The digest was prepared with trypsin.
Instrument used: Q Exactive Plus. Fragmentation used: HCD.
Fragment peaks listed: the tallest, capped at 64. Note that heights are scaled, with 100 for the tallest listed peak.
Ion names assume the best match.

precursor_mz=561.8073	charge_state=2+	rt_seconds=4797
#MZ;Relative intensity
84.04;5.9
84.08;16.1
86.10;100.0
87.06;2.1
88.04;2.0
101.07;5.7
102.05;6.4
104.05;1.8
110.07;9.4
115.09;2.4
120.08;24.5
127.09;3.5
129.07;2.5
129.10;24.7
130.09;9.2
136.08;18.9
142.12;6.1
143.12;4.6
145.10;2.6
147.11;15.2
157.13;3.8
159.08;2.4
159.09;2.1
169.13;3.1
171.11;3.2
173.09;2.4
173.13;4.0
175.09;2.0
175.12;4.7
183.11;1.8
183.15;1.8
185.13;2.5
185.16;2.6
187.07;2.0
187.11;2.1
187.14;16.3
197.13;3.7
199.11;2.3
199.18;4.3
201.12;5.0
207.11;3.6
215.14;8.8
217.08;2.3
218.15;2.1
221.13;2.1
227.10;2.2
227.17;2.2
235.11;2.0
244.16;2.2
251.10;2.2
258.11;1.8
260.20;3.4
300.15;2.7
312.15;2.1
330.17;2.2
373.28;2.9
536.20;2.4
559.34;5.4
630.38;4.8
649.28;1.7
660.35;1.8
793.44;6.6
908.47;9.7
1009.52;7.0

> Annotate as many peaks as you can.
mz,ion
147.11,y(1) +K
260.20,y(2) +L
373.28,y(3) +L
559.34,y(5) +GE
630.38,y(6) +A
793.44,y(7) +Y
908.47,y(8) +D
1009.52,y(9) +T
215.14,b(2) +IT
330.17,b(3) +D
129.10,y(1)-H2O
130.09,y(1)-NH3
197.13,b(2)-H2O
312.15,b(3)-H2O
187.14,a(2)
101.07,int AG-CO
129.07,int AG
159.08,int GE-CO
187.07,int GE
199.18,int LL-CO
207.11,int YA-CO
217.08,int TD
227.17,int LL
235.11,int YA
258.11,int AGE
300.15,int GEL
84.04,imm(E-H2O)
84.08,imm(K-NH3)
86.10,imm(L/I)
88.04,imm(D)
102.05,imm(E)
136.08,imm(Y)

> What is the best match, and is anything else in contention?
1. ITDYAGELLK | 0.99

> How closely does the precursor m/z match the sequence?
The m/z calculates to 561.8057, so the error is +2.9 ppm.

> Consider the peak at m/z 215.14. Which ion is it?
m/z: 215.14 | Ion: b(2) | Description: the first 2 residues (IT), charge 1+

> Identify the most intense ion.
m/z 86.10 is due to imm(L/I), that is, the immonium ion of leucine or isoleucine.